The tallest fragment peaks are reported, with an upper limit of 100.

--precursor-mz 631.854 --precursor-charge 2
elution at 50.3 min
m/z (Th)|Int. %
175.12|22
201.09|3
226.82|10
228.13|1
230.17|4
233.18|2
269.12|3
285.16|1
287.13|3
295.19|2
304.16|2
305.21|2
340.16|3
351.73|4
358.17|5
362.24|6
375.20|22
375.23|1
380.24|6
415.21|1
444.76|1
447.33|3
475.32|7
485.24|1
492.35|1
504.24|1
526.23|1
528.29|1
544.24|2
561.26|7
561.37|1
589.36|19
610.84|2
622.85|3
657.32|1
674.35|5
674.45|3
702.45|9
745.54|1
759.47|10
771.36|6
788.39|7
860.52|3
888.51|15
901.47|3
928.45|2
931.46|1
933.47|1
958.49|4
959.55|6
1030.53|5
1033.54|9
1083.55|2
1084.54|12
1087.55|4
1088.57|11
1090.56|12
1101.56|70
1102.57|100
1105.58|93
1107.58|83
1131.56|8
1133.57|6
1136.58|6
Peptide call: (tmtpro)-GINLGEAER
How sure: firm, 99%
PTMs: a TMTpro tag on the N-terminus
Molecular formula: C47[13C]7H92N14[15N]2O18
Calculated mass: 1261.6951 Da
Intensity explained: 27%
Protein match: NADP-dependent malic enzyme (B9G79_09885, A0A1Z3N8R4)
Location: 535-543
Precursor neutral mass: 1261.693 Da
Residues the ladder does not order: none
Peak labels: y1 (175.12) | y2 (304.16) | y3 (375.20) | y4 (504.24) | y5 (561.26) | y6 (674.35) | y7 (788.39) | y8 (901.47) | b1 (362.24) | b2 (475.32) | b3 (589.36) | b4 (702.45) | b5 (759.47) | b6 (888.51) | b7 (959.55) | y2-17 (287.13) | y3-17 (358.17) | y5-17 (544.24) | y6-17 (657.32) | y7-17 (771.36) | a2 (447.33) | a3 (561.37) | a4 (674.45) | a6 (860.52) | prec-18^2+ (622.85) | internal NLG (285.16) | cleaved tag (305.21)

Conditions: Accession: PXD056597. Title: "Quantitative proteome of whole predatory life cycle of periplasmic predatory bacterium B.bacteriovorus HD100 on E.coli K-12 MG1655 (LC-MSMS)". The origin of the sample is Bdellovibrio bacteriovorus HD100. Sample details: strain: HD100 and K-12 MG1655; material: cell pellet; genotype: wild type; medium: Ca/HEPES buffer. Enzyme used for proteolysis: trypsin. Run on Orbitrap Fusion Lumos.